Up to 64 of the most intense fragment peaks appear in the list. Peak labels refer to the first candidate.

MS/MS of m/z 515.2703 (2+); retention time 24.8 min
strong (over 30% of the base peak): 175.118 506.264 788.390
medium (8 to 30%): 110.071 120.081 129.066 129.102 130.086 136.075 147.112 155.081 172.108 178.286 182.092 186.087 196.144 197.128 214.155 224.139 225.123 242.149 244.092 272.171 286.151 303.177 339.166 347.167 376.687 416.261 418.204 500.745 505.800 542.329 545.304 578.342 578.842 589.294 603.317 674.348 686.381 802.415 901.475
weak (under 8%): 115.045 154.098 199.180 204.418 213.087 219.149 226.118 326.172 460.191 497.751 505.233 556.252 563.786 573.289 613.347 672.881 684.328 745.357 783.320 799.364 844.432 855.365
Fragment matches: 175.118: y1, 214.155: a2, 224.139: b2-H2O, 225.123: b2-NH3, 242.149: b2, 244.092: int(NE), 286.151: y2-NH3, 303.177: y2, 339.166: b3-NH3, 416.261: y3, 506.264: precursor-H2O(2+), 545.304: y4, 674.348: y5, 788.390: y6, 901.475: y7
Best hit: QLNEELQR [very strong, 99%]
Modifications: none
Monoisotopic mass: 1028.5251 Da
Precursor mass error: +0.9 ppm
Intensity explained: 45%
Bond coverage: 7 of 7
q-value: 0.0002
Species: Homo sapiens

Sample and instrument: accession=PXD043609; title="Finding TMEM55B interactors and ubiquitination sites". The sample was sourced from Homo sapiens. Experimental condition: strain: U2OS; material: cells; genotype: overexpression of TMEM55B-GFP; extract: GFP immunoprecipitation, gel bands. For digestion, trypsin was used. Instrument used: Orbitrap Fusion Lumos. Fragmentation used: HCD.